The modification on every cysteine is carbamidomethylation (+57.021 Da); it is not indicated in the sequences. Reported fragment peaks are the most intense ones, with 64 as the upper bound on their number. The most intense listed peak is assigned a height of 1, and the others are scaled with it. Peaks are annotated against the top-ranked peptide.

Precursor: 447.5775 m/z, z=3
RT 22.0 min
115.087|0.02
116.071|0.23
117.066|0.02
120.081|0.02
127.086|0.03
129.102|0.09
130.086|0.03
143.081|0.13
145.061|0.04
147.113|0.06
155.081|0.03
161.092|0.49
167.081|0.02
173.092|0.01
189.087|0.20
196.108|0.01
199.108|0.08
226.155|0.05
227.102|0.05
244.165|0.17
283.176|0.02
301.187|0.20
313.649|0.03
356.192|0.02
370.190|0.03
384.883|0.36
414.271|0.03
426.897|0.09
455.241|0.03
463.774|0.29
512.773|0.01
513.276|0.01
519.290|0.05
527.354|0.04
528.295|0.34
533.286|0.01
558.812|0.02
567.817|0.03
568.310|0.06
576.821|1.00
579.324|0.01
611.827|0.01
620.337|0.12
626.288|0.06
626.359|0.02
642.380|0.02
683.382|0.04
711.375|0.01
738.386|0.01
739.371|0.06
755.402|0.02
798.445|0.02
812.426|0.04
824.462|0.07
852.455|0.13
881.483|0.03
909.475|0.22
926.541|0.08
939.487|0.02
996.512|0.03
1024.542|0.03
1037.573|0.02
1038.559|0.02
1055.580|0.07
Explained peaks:
127.086: int. GP-CO
129.102: y1-H2O
130.086: y1-NH3
147.113: y1
155.081: int. GP
161.092: a2
189.087: b2
199.108: int. PE-CO
226.155: y2-H2O
227.102: int. PE
244.165: y2
283.176: y3-H2O
301.187: y3
384.883: y11 3+
414.271: y4
463.774: y9 2+
519.290: y10-H2O 2+
527.354: y5
528.295: y10 2+
567.817: y11-H2O 2+
568.310: y11-NH3 2+
576.821: y11 2+
611.827: y12-NH3 2+
620.337: y12 2+
626.288: int. PEGARD
642.380: y6
926.541: y9
1037.573: y10-H2O
1038.559: y10-NH3
1055.580: y10
Match: TSPEGARDLLGPK, 99%
Elemental formula: C57H97N17O20 | Mass error: +0.8 ppm | Share of listed intensity explained: 73% | Bonds covered: 10 of 12

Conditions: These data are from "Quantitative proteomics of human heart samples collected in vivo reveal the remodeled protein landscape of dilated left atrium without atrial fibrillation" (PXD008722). The origin of the sample is Homo sapiens. Sample conditions: material: right atrium biopsy; clinical group: mitral valve regurgitation; fraction: 6. The enzyme used for digestion was trypsin. Instrument = Q Exactive; fragmentation = HCD.